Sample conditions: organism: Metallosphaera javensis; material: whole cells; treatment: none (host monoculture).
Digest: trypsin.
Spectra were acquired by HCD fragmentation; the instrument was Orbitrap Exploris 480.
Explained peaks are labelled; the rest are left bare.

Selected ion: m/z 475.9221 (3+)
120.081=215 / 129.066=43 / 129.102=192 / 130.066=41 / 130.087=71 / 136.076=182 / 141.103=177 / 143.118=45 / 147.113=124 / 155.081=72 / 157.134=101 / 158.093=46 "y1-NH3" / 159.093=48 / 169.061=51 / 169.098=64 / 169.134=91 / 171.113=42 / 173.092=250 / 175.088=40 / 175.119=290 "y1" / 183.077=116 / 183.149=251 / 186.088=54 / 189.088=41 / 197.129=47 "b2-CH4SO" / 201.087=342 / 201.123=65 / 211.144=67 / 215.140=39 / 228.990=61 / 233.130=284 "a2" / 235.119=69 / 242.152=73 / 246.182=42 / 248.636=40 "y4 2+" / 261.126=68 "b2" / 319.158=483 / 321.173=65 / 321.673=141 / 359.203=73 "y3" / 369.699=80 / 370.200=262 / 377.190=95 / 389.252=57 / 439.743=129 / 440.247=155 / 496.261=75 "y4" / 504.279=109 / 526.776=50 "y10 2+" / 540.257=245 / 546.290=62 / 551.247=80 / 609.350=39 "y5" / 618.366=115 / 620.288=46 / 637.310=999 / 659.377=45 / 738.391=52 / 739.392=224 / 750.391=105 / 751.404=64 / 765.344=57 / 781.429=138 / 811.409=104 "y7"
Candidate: M[+15.9949]ILGAISDIHSPR [strong, 90%]
Molecular formula: C61H104N18O19S | Error: -0.1 ppm | Order taken from the database: M1-I2, G4-I6, S7-D8, S11-P12